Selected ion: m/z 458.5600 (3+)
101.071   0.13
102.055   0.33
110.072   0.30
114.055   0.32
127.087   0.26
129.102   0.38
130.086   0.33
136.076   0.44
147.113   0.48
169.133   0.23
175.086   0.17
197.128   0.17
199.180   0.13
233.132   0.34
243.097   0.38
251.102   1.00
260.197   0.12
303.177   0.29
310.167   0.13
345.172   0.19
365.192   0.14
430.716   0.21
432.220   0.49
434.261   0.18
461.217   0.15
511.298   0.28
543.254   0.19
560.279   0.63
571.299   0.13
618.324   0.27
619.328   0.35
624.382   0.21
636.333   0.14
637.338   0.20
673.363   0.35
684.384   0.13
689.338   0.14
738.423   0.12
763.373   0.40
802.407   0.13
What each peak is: {"y1+ +K": 147.11, "y2+ +L": 260.20, "y4+ +NH": 511.30, "y5+ +L": 624.38, "y6+ +N": 738.42, "y1-H2O+": 129.10, "y1-NH3+": 130.09, "b2-CH4SO+": 197.13, "a2+": 233.13, "Imm-Q": 101.07, "Imm-H": 110.07}
Top candidate: M[Oxidation]LSC[Carbamidomethyl]QNLNHLK
How sure: almost certain
Mods: oxidation on M1 and carbamidomethylation on C4; Molecular formula: C56H96N18O18S2; Error: -0.7 ppm; Observed mass: 1372.658 Da; Stretches of unproven order: M1-Q5, N8-H9

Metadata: The sample was sourced from Homo sapiens. Sample details: extract: depleted plasma, basic reversed-phase peptide fraction; fraction: 6. Fragmentation technique: HCD.